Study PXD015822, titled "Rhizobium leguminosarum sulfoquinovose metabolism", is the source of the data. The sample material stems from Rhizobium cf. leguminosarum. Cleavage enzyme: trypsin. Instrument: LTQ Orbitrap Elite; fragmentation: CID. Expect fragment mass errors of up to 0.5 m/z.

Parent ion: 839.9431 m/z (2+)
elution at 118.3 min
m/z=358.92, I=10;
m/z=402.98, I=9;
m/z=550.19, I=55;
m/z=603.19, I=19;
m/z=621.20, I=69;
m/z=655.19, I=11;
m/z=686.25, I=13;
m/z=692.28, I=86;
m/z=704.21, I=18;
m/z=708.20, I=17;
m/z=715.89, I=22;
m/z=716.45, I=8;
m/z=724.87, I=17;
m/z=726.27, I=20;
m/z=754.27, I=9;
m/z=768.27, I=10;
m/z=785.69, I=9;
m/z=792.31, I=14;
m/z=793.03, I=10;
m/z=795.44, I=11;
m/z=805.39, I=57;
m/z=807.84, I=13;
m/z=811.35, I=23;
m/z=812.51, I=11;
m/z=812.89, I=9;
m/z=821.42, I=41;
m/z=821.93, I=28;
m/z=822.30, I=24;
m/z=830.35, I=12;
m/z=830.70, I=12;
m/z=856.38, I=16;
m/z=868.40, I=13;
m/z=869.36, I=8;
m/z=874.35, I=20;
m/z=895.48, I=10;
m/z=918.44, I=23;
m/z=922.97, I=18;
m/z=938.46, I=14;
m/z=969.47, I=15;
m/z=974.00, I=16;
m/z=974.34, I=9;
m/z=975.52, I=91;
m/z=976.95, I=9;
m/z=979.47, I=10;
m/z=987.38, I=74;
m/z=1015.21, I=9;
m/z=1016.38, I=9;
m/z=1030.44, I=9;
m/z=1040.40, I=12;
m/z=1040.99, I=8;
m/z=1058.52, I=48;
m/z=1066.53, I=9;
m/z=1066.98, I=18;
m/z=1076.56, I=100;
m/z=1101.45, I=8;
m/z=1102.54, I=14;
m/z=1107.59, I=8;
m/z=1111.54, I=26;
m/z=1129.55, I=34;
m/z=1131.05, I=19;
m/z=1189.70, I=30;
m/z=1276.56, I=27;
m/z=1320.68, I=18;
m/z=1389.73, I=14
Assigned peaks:
550.19  y4
621.20  y5 +A
692.28  y6 +A
805.39  y7 +I
918.44  y8 +L
975.52  y9 +G
1076.56  y10 +T
1189.70  y11 +L
1320.68  y12 +M
724.87  y13(2+) +Q
603.19  b5
704.21  b6 +T
874.35  b8 +GL
987.38  b9 +I
1058.52  b10 +A
1129.55  b11 +A
1276.56  b12 +F
1389.73  b13 +L
686.25  b6-H2O
856.38  b8-H2O
969.47  b9-H2O
1040.40  b10-H2O
1111.54  b11-H2O
1030.44  a10
Proposed sequence: TEQMLTGLIAAFLDR (confident)
Elemental formula: C74H123N19O23S; Theoretical neutral mass: 1677.8760 Da; Share of listed intensity explained: 62%; Backbone bonds with an ion: 12 of 14; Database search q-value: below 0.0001; Order taken from the database: T1-E2, D14-R15